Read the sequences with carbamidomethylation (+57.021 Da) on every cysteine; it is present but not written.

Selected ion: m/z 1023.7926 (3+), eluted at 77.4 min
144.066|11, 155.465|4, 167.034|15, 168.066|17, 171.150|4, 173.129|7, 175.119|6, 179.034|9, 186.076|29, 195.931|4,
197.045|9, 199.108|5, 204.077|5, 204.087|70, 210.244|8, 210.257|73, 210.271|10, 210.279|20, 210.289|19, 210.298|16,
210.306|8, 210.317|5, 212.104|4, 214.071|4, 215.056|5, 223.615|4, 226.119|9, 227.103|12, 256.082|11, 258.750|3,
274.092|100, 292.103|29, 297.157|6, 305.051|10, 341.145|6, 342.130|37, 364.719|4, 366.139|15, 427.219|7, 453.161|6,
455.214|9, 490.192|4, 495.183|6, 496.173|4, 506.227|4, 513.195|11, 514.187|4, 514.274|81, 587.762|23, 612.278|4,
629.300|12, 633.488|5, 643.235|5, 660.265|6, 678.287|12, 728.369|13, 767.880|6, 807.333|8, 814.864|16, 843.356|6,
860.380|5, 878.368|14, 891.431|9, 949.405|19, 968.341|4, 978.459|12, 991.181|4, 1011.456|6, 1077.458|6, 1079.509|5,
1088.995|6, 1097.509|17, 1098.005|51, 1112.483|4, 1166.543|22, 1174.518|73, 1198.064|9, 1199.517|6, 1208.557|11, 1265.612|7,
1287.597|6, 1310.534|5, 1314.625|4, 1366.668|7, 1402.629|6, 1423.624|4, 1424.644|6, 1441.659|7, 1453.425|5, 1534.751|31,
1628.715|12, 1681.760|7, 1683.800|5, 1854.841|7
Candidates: {"LSEPNQTENDALEPEDLPQAAEQDEMR": 0.90}
PTMs: none; Theoretical neutral mass: 3068.3517 Da; Bond coverage: 12 of 26; Protein match: Somatostatin (Sst, P60041); Location: 57-83; Cleavage: one end was not made by the enzyme; Stretches of unproven order: L1-P4, N5-A11, L12-E13, P14-E15, Q23-M26
Assigned peaks: 173.129 -> a2; 175.119 -> y1; 427.219 -> b4; 587.762 -> y10++; 678.287 -> y5; 807.333 -> y6; 814.864 -> y14++; 878.368 -> y7; 949.405 -> y8; 1077.458 -> y9; 1174.518 -> y10; 1199.517 -> b11; 1287.597 -> y11; 1402.629 -> y12; 1423.624 -> b13-H2O; 1628.715 -> y14

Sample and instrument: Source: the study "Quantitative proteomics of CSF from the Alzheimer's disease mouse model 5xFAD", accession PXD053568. The sample was prepared from Mus musculus. Experimental condition: material: cerebrospinal fluid. The peptides result from digestion with trypsin. Peptides were fragmented with HCD and the spectra were recorded on Q Exactive HF.